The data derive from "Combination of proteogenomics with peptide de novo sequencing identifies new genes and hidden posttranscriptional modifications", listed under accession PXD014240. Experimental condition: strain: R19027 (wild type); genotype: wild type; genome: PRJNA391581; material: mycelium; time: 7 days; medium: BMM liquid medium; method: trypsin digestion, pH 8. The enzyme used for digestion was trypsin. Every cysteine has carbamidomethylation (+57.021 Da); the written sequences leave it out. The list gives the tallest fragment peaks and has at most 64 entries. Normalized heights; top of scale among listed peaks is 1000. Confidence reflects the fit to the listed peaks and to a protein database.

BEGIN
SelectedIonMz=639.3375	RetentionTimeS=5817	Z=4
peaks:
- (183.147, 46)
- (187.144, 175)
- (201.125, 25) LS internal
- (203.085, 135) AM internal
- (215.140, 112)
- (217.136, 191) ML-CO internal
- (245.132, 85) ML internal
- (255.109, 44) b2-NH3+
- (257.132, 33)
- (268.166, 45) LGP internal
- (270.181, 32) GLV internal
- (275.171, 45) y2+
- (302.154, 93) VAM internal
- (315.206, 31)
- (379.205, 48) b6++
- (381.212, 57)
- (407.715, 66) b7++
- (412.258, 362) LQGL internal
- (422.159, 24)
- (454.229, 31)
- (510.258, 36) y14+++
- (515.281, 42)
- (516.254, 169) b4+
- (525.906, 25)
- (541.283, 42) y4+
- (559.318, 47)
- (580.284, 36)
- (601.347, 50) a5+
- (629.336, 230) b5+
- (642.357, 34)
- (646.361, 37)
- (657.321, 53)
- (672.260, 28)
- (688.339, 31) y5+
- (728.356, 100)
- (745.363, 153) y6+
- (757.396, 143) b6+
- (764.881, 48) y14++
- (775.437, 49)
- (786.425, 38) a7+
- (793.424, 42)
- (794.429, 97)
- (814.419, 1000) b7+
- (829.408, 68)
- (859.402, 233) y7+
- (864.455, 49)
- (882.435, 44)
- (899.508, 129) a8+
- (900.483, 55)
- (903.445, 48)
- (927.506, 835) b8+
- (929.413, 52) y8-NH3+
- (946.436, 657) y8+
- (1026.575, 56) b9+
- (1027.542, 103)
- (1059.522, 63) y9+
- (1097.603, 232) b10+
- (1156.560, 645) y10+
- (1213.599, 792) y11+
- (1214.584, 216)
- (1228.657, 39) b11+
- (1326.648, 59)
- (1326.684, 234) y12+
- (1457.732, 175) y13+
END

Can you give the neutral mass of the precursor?
2553.321 Da, calculated as (m/z − 1.00728) × 4.

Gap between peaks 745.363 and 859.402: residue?
The residue matching the gap of 114.039 is asparagine (N), residue mass 114.043.

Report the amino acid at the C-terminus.
Lysine, written K.

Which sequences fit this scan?
DRPFLQGLVAMLGPLSNGFEHQK
ID confidence: near certain

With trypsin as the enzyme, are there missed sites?
No, none.

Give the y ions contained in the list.
y2, y4, y5, y6, y7, y8, y9, y10, y11, y12, y13 and y14.

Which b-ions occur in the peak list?
b4, b5, b6, b7, b8, b9, b10 and b11.

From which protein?
Uncharacterized protein (SMACR_02451, A0A8S8ZND1), residues 29 to 51.